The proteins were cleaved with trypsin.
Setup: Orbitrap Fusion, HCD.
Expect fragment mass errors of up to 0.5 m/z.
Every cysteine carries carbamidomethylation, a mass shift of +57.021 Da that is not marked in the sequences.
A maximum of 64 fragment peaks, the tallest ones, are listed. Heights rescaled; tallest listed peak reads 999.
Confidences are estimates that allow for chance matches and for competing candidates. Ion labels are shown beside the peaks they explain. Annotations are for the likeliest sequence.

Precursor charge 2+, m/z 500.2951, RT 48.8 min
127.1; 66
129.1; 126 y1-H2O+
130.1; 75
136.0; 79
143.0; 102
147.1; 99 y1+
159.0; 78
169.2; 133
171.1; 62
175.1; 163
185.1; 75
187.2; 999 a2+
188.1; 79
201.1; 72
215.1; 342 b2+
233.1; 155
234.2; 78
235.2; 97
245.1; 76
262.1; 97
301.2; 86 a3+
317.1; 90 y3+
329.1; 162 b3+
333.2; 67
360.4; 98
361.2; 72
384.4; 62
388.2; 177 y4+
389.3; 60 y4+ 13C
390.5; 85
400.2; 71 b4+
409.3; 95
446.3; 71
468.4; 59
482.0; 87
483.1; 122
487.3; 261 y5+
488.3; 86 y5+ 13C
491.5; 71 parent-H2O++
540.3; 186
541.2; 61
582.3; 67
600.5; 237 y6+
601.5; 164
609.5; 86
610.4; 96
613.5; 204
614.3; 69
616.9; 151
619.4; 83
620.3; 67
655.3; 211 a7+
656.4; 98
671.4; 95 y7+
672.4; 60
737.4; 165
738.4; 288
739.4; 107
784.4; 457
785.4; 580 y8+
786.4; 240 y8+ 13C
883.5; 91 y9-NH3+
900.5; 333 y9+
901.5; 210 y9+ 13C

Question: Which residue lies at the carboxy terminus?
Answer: It is lysine (K).

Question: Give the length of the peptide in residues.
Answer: It contains 10 residues.

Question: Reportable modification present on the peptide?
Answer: No, nothing to report.

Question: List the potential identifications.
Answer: VDNALVAGLK
Probability correct: 99%

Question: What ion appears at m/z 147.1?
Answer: Assignment for m/z 147.1: y1+, i.e. the last residue (K), charge 1+.

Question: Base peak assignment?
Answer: The ion a2+ accounts for m/z 187.2: the first 2 residues (VD), charge 1+, minus CO.

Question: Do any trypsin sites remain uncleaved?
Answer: Missed cleavages: none.

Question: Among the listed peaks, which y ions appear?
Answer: y1, y3, y4, y5, y6, y7, y8 and y9.